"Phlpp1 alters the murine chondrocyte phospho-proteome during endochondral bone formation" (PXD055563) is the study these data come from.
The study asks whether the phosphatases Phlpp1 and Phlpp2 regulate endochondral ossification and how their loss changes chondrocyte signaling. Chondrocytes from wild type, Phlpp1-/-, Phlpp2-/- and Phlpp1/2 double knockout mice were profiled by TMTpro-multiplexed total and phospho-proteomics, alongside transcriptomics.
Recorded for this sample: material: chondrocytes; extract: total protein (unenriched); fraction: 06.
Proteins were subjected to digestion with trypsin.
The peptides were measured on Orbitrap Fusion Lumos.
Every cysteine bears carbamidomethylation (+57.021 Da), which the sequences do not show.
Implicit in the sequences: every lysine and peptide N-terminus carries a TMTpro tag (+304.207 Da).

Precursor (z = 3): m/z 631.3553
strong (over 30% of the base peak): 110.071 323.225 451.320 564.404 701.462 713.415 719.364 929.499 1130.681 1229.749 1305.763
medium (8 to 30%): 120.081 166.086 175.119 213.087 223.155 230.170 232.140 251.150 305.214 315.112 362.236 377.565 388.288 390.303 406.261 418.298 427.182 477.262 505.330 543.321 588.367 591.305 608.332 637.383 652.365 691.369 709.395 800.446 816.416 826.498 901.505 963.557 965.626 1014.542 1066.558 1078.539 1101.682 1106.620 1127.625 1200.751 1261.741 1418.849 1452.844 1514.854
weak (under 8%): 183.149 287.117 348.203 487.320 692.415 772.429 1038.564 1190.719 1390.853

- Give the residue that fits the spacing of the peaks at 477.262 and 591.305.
  A difference of 114.043 is observed; it matches asparagine (N), residue mass 114.043.

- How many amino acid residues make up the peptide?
  Peptide length = 11 residues.

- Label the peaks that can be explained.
  451.320  y1
719.364  b4
110.071  immonium H
713.415  y3
929.499  b6
591.305  b3
305.214  cleaved tag
826.498  y4
477.262  b2
816.416  b5
901.505  a6
691.369  a4
1066.558  b7
120.081  immonium F
963.557  y5
362.236  b1
1038.564  a7
348.203  y3-H2O 2+

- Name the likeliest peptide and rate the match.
  1. GDNQPLHIFDK [99%]